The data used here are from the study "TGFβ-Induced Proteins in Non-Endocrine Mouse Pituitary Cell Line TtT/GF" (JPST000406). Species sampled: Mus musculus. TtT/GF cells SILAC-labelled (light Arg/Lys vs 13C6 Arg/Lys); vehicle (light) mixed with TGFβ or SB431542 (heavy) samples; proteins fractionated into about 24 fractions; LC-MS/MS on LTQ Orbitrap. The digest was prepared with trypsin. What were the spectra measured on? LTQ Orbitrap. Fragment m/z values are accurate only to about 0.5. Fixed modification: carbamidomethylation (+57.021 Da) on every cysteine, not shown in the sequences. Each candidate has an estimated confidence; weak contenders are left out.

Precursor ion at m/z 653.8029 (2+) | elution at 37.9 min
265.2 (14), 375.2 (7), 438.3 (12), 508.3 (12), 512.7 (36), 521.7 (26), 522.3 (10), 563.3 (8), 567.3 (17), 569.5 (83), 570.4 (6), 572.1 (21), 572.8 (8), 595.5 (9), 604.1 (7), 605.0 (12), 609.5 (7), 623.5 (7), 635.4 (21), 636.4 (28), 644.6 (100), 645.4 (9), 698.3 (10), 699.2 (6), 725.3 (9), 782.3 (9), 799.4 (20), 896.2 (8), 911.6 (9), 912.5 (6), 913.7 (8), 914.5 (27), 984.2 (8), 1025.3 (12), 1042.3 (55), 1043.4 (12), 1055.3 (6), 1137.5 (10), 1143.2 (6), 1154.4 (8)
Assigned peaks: b2 (265.2), b3-H2O (375.2), y4 (438.3), b4 (508.3), y9-H2O 2+ (512.7), y9 2+ (521.7), y10-H2O 2+ (563.3), y5 (567.3), precursor-H2O 2+ (644.6), y6 (698.3), y6 isotope (699.2), y7-NH3 (782.3), y7 (799.4), y8 (914.5), y9 (1042.3), y9 isotope (1043.4), b9 (1055.3), b10-NH3 (1137.5), b10 (1154.4)
Best candidate: YTQDTMEDAVK[Label:13C(6)]
Estimated confidence: 99%
Modifications: a heavy SILAC label on K11
Precursor error: +4.5 ppm
Matched intensity: 57%
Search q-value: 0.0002
Order not fixed by the main ion series: Y1-T2, D8-A9